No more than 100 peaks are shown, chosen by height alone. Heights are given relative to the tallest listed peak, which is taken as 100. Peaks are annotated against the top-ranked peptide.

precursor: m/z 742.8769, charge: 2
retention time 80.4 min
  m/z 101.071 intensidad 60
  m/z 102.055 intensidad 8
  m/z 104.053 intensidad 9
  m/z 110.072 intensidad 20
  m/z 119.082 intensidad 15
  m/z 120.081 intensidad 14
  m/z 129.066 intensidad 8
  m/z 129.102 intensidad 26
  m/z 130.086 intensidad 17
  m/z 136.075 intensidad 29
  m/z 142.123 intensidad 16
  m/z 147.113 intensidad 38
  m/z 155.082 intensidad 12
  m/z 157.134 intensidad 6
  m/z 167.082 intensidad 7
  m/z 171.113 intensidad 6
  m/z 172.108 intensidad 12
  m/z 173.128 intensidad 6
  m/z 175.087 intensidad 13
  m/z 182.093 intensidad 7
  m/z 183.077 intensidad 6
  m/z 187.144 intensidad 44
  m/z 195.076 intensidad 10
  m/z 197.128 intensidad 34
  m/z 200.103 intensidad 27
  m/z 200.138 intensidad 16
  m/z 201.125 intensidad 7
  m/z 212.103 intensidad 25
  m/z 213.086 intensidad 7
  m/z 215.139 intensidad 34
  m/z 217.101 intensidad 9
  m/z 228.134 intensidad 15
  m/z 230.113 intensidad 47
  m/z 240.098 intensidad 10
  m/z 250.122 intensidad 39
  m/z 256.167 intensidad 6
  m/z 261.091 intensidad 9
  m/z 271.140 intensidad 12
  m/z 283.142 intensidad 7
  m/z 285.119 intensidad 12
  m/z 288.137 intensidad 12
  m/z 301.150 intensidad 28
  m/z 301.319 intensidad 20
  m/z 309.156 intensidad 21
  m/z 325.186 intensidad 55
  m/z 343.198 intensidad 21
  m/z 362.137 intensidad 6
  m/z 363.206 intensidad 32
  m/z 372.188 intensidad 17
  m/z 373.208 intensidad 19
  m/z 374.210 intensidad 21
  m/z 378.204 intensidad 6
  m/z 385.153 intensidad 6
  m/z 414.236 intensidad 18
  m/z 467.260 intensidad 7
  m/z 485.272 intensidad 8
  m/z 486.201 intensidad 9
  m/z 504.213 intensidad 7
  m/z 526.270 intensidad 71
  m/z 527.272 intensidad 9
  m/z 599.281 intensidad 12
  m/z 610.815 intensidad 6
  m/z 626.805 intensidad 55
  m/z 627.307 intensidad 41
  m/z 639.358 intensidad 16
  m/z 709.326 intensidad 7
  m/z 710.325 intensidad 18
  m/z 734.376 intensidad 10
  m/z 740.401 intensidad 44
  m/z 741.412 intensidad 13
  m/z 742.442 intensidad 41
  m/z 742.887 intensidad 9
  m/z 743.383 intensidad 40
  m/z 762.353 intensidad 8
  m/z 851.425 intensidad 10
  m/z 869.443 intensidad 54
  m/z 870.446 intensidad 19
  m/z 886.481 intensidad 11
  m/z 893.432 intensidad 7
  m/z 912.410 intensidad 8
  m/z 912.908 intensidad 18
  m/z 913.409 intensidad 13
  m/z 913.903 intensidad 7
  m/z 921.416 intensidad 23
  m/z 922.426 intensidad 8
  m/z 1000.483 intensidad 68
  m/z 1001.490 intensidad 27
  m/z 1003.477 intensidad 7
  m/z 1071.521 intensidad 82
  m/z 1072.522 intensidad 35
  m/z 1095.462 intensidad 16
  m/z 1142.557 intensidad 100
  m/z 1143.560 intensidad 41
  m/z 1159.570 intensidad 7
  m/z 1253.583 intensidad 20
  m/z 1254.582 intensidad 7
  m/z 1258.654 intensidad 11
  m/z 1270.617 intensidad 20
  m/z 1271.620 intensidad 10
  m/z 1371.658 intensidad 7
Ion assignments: y1 147.113; y2 250.122; y3 363.206; y4 526.270; y5 639.358; y6 740.401; y7 869.443; y8 1000.483; y9 1071.521; y10 1142.557; y11 1270.617; y12 1371.658; b2 215.139; b3 343.198; b4 414.236; b5 485.272; y1-H2O 129.102; y1-NH3 130.086; y11-NH3 1253.583; y11-H2O++ 626.805; b2-H2O 197.128; b3-H2O 325.186; b5-H2O 467.260; b6-NH3 599.281; a2 187.144; internal QA-CO 172.108; internal QA 200.103; internal TQ-H2O 212.103; internal LC 217.101; internal TQ 230.113; internal ME 261.091; internal QAA 271.140; internal TQA-H2O 283.142; internal TQA 301.150; internal MET 362.137; internal TQAA 372.188; internal TIY 378.204; immonium Q 101.071; immonium E 102.055; immonium M 104.053; immonium Y 136.075; y4 isotope 527.272; y11-H2O++ isotope 627.307; y7 isotope 870.446; y8 isotope 1001.490; y9 isotope 1072.522; y10 isotope 1143.560; y11-NH3 isotope 1254.582; y11 isotope 1271.620
Possible sequences: {"ITQAAMETIYLCK": 0.99}
Modifications: none; Elemental formula: C65H109N15O20S2; Calculated monoisotopic mass: 1483.7415 Da; Mass error: -1.5 ppm; Intensity explained: 69%; Backbone bonds with an ion: 12 of 12; Measured neutral mass: 1483.739 Da

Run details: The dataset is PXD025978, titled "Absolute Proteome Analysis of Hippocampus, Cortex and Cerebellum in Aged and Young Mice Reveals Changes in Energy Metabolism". Source species: Mus musculus. The proteins had been digested by trypsin. Instrument: Q Exactive HF, HCD.